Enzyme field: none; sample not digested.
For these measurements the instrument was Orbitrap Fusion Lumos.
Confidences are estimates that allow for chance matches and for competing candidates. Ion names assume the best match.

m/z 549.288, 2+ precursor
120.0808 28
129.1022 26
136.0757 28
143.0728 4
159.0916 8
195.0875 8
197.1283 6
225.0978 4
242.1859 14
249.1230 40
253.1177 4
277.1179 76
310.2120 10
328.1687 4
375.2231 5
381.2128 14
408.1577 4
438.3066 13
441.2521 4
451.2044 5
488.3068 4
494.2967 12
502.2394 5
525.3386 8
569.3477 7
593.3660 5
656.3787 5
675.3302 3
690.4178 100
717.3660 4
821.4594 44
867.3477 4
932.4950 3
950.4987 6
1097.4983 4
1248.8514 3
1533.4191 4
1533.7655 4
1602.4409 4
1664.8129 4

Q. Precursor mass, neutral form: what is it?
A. Multiplying (m/z − 1.00728) by 2 gives a neutral mass of 1096.561 Da.

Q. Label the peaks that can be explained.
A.
* 253.1177 = y2
* 381.2128 = y3
* 494.2967 = y4
* 593.3660 = y5
* 690.4178 = y6
* 821.4594 = y7
* 950.4987 = y8
* 277.1179 = b2
* 408.1577 = b3
* 717.3660 = b6
* 932.4950 = b8
* 249.1230 = a2
* 197.1283 = int. PV
* 242.1859 = int. LK
* 310.2120 = int. PVL
* 328.1687 = int. MPV
* 438.3066 = int. PVLK
* 441.2521 = int. MPVL
* 525.3386 = int. PVLKS
* 120.0808 = F immonium

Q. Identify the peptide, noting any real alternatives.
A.
  FEMPVLKSF [99%]

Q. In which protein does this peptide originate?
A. Ras association domain-containing protein 2 (RASSF2, P50749), residues 278 to 286.

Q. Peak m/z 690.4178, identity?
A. mz=690.4178; ion=y6; description=the last 6 residues (PVLKSF), charge 1+

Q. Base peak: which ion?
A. m/z 690.4178 corresponds to y6, i.e. the last 6 residues (PVLKSF), charge 1+.

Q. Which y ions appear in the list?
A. y2, y3, y4, y5, y6, y7 and y8.